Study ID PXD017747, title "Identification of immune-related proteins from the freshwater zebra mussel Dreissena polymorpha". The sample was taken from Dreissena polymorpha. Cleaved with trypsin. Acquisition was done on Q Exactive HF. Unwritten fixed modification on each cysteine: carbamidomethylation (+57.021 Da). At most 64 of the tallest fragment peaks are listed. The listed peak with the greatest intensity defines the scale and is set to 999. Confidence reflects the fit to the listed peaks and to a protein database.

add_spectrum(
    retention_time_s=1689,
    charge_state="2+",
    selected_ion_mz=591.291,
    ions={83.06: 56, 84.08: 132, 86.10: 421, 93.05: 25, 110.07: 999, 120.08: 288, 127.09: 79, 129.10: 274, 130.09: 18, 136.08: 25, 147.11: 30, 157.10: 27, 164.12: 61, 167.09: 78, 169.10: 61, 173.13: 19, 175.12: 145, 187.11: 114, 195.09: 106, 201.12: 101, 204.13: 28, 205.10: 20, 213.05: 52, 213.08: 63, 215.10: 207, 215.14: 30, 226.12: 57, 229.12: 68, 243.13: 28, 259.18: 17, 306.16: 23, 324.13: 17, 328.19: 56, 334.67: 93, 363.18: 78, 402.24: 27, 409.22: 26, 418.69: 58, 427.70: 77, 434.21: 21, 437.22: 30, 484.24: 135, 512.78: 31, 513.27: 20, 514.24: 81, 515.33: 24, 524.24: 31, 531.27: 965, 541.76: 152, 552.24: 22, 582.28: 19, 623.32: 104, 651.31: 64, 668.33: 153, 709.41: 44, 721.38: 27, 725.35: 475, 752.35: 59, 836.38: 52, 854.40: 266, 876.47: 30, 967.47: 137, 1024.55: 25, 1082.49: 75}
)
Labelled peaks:
| m/z | ion |
|---|---|
| 175.12 | y1 |
| 306.16 | y2 |
| 434.21 | y3 |
| 531.27 | y4 |
| 668.33 | y5 |
| 334.67 | y5 2+ |
| 725.35 | y6 |
| 363.18 | y6 2+ |
| 854.40 | y7 |
| 427.70 | y7 2+ |
| 967.47 | y8 |
| 484.24 | y8 2+ |
| 1082.49 | y9 |
| 541.76 | y9 2+ |
| 215.10 | b2 |
| 328.19 | b3 |
| 514.24 | b5 |
| 651.31 | b6 |
| 836.38 | y7-H2O |
| 418.69 | y7-H2O 2+ |
| 187.11 | a2 |
| 623.32 | a6 |
| 582.28 | precursor-H2O 2+ |
| 167.09 | GH-CO internal |
| 195.09 | GH internal |
| 201.12 | DL-CO internal |
| 215.14 | LE-CO internal |
| 226.12 | PQ internal |
| 229.12 | DL internal |
| 243.13 | LE internal |
| 324.13 | EGH internal |
| 437.22 | LEGH internal |
| 86.10 | L/I immonium |
| 110.07 | H immonium |
Top hit: VDLEGHPQMR
Estimated confidence: 99%
PTMs: none
Calculated monoisotopic mass: 1180.5659 Da
Bonds covered: 9 of 9
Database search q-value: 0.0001
Protein: NTR domain-containing protein (DPMN_172131, A0A9D4E2J1)
Position in protein: 466-475
Taxon: Dreissena polymorpha
Residues the ladder does not order: none